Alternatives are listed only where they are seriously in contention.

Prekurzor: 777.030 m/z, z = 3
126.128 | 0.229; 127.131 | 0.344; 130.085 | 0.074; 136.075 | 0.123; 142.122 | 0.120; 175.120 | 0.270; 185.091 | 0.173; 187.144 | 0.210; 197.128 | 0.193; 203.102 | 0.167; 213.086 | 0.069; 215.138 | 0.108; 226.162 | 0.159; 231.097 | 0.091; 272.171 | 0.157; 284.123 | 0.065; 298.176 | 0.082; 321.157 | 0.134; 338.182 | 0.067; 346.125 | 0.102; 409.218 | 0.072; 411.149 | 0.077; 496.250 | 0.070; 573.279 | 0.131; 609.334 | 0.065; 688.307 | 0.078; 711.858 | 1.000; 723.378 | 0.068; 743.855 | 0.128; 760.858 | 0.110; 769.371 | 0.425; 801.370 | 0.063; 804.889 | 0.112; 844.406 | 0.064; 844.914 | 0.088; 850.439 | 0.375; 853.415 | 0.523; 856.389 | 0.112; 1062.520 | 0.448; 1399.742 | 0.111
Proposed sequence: ITTEDPAN[+0.9840]GFRPDTGM[+15.9949]ISAYR
Match confidence: 90%
Molecular formula: C99H153N27O36S
Matched intensity: 57%
Source protein: Pyruvate carboxylase (KCV87_26065, A0AA45R2K7)
Precursor neutral mass: 2328.068 Da
Order not fixed by the main ion series: I1-T2, T3-A7, G9-M16
Explained peaks:
ion	m/z
immonium Y	136.075
y1	175.120
a2	187.144
b2-H2O	197.128
b2	215.138
int. DPA	284.123
b3-H2O	298.176
y2-NH3	321.157
y2	338.182
int. TED	346.125
y3	409.218
y4	496.250
y5	609.334
y13-CH4SO++	711.858
y13++	743.855
y14-CH4SO++	769.371
y14++	801.370
y8-CH4SO	850.439
y10-CH4SO	1062.520

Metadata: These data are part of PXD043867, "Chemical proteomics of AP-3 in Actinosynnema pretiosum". Sampled organism(s): Actinosynnema pretiosum. Sample details: strain: ATCC 31280; material: mycelium cell lysate; genotype: wild type; extract: photoaffinity probe pull-down, streptavidin enrichment; tmt mix: dead-YNE control probe (126) and QG-YNE AP-3 probe (127). Cleavage enzyme: trypsin. Which instrument and fragmentation? Orbitrap Fusion Lumos and HCD.